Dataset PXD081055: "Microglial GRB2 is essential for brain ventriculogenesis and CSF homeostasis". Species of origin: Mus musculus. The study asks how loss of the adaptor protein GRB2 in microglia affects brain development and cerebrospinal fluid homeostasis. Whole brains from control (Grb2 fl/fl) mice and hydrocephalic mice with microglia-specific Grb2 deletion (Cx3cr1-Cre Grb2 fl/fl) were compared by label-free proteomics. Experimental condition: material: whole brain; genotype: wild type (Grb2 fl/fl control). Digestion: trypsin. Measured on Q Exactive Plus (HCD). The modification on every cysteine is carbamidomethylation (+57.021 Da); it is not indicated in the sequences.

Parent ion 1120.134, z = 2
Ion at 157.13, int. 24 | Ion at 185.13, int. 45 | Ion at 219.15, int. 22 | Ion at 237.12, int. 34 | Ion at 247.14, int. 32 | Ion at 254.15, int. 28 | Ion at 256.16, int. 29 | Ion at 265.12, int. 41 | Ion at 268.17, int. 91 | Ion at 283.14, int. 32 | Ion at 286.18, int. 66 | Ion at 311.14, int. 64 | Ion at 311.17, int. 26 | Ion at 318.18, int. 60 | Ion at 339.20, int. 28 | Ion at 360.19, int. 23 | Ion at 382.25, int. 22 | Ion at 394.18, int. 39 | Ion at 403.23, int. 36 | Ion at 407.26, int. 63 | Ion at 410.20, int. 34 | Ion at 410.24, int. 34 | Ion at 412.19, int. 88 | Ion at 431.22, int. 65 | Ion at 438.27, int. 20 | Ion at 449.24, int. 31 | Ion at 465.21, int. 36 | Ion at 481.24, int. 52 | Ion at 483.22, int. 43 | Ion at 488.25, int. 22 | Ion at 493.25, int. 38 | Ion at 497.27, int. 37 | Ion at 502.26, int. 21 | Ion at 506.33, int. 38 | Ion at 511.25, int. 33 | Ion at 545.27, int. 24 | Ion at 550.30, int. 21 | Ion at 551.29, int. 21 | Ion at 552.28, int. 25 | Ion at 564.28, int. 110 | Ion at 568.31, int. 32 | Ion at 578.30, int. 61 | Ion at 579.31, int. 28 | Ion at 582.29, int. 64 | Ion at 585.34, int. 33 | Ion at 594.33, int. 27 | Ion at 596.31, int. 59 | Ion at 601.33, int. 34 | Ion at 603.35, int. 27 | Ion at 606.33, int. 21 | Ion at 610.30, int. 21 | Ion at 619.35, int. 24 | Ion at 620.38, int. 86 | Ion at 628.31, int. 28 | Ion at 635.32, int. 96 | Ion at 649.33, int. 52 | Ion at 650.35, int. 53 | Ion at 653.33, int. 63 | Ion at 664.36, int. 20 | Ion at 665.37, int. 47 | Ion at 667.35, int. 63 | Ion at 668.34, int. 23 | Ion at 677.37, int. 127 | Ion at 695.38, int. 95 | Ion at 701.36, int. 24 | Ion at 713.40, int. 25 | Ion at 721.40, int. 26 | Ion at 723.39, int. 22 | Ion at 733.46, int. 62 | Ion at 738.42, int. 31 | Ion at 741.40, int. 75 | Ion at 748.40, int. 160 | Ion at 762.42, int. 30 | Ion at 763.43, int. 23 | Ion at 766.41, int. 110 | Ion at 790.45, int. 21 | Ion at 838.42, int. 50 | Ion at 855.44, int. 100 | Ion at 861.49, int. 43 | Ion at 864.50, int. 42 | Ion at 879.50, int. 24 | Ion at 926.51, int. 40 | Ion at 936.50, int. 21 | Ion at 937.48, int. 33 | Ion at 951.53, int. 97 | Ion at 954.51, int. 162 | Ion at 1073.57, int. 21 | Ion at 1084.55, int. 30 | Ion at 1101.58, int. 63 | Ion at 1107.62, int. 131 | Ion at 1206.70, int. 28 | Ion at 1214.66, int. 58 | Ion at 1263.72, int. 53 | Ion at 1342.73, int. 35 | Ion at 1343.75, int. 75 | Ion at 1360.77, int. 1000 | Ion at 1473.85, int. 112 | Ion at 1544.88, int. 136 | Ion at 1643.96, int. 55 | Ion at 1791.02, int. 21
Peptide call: ALTYFVALPGVGVSMLNVFLK
P(correct): 99%
Molecular formula: C108H171N23O26S | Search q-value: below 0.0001 | Protein: Cytochrome c oxidase subunit 6A1, mitochondrial (Cox6a1, P43024) | Species: Mus musculus | Order not fixed by the main ion series: A1-L2, G12-V13, F19-K21
Annotation:
157.13: a2
185.13: b2
219.15: int. FV-CO
237.12: int. TY-CO
247.14: int. FV
254.15: int. PGV
256.16: int. VGV
265.12: int. TY
268.17: b3-H2O
283.14: int. YF-CO
286.18: b3
311.14: int. YF
311.17: int. PGVG
318.18: int. FVA
339.20: int. ALPG
394.18: int. TYF-H2O
407.26: y3
410.24: int. PGVGV
412.19: int. TYF
449.24: b4
481.24: int. YFVA
497.27: int. PGVGVS
506.33: y4
568.31: a5
578.30: b5-H2O
596.31: b5
603.35: y5-NH3
620.38: y5
677.37: b6-H2O
695.38: b6
733.46: y6
738.42: a7
748.40: b7-H2O
766.41: b7
861.49: b8-H2O
864.50: y7
879.50: b8
951.53: y8
1107.62: y10
1206.70: y11
1263.72: y12
1343.75: y13-NH3
1360.77: y13
1473.85: y14
1544.88: y15
1643.96: y16
1791.02: y17